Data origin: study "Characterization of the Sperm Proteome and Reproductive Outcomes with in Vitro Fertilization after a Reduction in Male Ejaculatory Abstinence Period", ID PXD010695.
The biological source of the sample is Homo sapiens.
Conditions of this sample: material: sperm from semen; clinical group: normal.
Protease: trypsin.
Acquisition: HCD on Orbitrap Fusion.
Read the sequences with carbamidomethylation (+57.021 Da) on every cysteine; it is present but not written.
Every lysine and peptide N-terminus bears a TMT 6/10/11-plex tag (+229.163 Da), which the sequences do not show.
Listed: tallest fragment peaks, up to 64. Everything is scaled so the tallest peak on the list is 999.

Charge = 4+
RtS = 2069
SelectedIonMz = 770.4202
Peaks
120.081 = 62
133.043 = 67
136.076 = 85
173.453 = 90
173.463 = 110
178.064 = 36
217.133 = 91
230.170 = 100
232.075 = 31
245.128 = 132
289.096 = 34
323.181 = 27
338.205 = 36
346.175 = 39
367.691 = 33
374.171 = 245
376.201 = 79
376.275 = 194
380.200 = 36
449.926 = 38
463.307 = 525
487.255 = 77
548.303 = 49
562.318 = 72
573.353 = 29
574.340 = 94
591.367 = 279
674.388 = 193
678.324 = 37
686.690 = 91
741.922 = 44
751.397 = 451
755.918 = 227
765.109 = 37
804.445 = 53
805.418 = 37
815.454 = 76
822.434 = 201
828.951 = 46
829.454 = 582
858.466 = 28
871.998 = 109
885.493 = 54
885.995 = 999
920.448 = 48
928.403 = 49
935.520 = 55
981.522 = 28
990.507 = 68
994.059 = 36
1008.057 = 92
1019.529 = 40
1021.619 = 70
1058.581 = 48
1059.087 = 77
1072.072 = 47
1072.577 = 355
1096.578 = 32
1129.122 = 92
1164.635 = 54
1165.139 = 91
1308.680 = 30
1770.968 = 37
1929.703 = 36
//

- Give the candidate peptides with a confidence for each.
  ANFIEADKYFLPFELACQSK, firm

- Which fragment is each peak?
  m/z 120.081: F immonium
m/z 133.043: C(cam) immonium
m/z 136.076: Y immonium
m/z 217.133: internal PF-CO
m/z 230.170: intact tag
m/z 232.075: internal AC
m/z 245.128: internal PF
m/z 289.096: internal CQ
m/z 367.691: y4-NH3^2+
m/z 374.171: internal PFE
m/z 376.201: y4^2+
m/z 376.275: y1
m/z 463.307: y2
m/z 487.255: internal LPFE
m/z 562.318: b3
m/z 573.353: y3-H2O
m/z 574.340: y3-NH3
m/z 591.367: y3
m/z 674.388: b8^2+
m/z 751.397: y4
m/z 755.918: b9^2+
m/z 804.445: b5
m/z 822.434: y5
m/z 829.454: b10^2+
m/z 885.995: b11^2+
m/z 935.520: y6
m/z 990.507: b7
m/z 1008.057: b13^2+
m/z 1072.577: b14^2+
m/z 1129.122: b15^2+
m/z 1164.635: b16^2+
m/z 1165.139: b16^2+ M+1
m/z 1308.680: y9
m/z 1770.968: b11

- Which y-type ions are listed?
  y1, y2, y3, y4, y5, y6 and y9.